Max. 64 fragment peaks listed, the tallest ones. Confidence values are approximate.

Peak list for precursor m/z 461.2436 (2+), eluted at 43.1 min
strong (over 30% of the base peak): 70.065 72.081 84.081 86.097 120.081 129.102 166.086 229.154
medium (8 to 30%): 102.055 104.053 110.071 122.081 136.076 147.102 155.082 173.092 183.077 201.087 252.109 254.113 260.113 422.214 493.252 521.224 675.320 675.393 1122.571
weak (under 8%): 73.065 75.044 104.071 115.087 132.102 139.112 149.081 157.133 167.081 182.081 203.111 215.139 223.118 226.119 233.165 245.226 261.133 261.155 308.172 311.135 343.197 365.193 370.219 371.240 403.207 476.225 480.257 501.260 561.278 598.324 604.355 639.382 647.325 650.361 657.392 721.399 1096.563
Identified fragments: 132.102 [y1], 229.154 [y2], 343.197 [y3], 480.257 [y4], 650.361 [y6], 721.399 [y7], 201.087 [b2], 183.077 [b2-H2O], 254.113 [b3-H2O], 311.135 [b4-H2O], 561.278 [b6-H2O], 675.320 [b7-H2O], 102.055 [a1], 173.092 [a2], 252.109 [internal HN], 308.172 [internal GIH], 365.193 [internal IHN], 422.214 [internal GIHN], 70.065 [immonium P], 86.097 [immonium L/I], 110.071 [immonium H]
Proposed sequence: EAAGIHNPL
How sure: 99%
Theoretical neutral mass: 920.4716 Da
Mass error: +1.2 ppm
Matched intensity: 45%
Backbone bonds with an ion: 6 of 8
Protein match: WASH complex subunit 5 (WASHC5, Q12768)
Protein positions: 1018-1026
Taxon: Homo sapiens
Measured neutral mass: 920.473 Da
Order not shown by the fragments: E1-A2, G4-I5

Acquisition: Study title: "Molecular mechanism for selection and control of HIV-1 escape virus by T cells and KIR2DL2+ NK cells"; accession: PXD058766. The study covers Homo sapiens and Human immunodeficiency virus 1. Sample details: strain: CD4.221-C*12:02; material: B lymphoblastoid cells; treatment: HIV-1 NL4-3 PolV472A infection; genotype: virus Pol V472A mutant; time: 3 days post infection; extract: HLA class I peptides (W6/32 immunoprecipitation); fraction: odd fraction pool. Protease digestion: not performed. For these measurements the instrument was Q Exactive HF.